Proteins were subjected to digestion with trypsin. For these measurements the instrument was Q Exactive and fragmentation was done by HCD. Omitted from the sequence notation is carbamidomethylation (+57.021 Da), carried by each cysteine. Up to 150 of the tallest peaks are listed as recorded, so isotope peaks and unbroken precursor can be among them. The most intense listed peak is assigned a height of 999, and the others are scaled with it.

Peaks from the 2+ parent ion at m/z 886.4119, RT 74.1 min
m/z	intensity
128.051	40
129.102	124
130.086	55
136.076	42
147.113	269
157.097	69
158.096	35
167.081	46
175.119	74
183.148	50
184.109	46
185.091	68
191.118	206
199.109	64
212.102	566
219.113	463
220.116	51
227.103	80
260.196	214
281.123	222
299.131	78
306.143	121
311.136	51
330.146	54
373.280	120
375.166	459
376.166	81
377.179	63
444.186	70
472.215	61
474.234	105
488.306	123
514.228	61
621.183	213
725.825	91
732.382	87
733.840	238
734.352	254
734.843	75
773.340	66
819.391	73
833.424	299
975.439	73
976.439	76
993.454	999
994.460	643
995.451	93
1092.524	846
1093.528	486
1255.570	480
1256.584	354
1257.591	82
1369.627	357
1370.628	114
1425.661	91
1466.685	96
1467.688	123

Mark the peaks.
y1 147.113
y2 260.196
y3 373.280
y4 488.306
y6 732.382
y7 833.424
y8 993.454
y9 1092.524
y11 1369.627
y12 1466.685
y12++ 733.840
b2 219.113
b3 306.143
y1-H2O 129.102
y1-NH3 130.086
y8-H2O 975.439
a2 191.118
internal SP-CO 157.097
internal SP-H2O 167.081
internal PN-CO 184.109
internal SP 185.091
internal PN 212.102
internal PNY 375.166
internal NYV 377.179
internal PNYV 474.234
imm Y 136.076
b2 isotope 220.116
internal PNY isotope 376.166
y8-H2O isotope 976.439
y8 isotope 994.460
y9 isotope 1093.528
y11 isotope 1370.628
y12 isotope 1467.688

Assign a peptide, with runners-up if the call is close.
FASPNYVCTDEDILK
Confidence: near certain, 99%

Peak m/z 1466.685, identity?
The signal at m/z 1466.685 corresponds to y12, namely the last 12 residues (PNYVCTDEDILK), charge 1+.

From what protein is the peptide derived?
Guanine nucleotide-binding protein alpha-1 subunit (GPA1, P08539), residues 281 to 295.